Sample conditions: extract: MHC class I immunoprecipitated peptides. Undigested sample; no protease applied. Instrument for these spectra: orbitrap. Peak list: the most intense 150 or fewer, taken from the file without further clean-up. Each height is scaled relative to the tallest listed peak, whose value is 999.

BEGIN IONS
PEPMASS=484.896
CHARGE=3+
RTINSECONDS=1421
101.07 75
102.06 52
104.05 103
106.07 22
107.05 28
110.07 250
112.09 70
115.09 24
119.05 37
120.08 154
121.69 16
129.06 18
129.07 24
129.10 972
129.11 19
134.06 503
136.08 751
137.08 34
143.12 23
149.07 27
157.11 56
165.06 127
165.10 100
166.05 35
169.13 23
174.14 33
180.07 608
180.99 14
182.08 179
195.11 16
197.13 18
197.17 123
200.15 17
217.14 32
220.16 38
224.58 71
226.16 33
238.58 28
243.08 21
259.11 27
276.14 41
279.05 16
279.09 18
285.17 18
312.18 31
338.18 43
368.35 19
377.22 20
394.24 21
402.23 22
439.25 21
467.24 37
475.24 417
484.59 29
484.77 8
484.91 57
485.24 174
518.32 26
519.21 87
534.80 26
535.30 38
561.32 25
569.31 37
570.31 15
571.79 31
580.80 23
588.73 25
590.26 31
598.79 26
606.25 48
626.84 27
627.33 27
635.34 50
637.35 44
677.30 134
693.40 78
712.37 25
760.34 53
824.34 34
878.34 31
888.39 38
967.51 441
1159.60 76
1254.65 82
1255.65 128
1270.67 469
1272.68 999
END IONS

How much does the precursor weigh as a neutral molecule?
1451.666 Da; that is (m/z − 1.00728) times 3.

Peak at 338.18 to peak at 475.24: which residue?
For a gap of 137.06, the match is histidine (H), with residue mass 137.06.

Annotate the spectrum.
182.08 (y1+) | 338.18 (y2+) | 475.24 (y3+) | 677.30 (y5+) | 824.34 (y6+) | 606.25 (y9++) | 760.34 (y6-CH4SO+) | 101.07 (immonium Q) | 104.05 (immonium M) | 110.07 (immonium H) | 112.09 (immonium R-NH3) | 129.11 (immonium R) | 136.08 (immonium Y) | 137.08 (immonium Y isotope)

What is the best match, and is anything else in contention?
KIMQQM[Oxidation]SDHRY
Confidence: 90%
Other candidates: KIM[Oxidation]QQMSDHRY, 10%
Same sequence; the site is what is uncertain.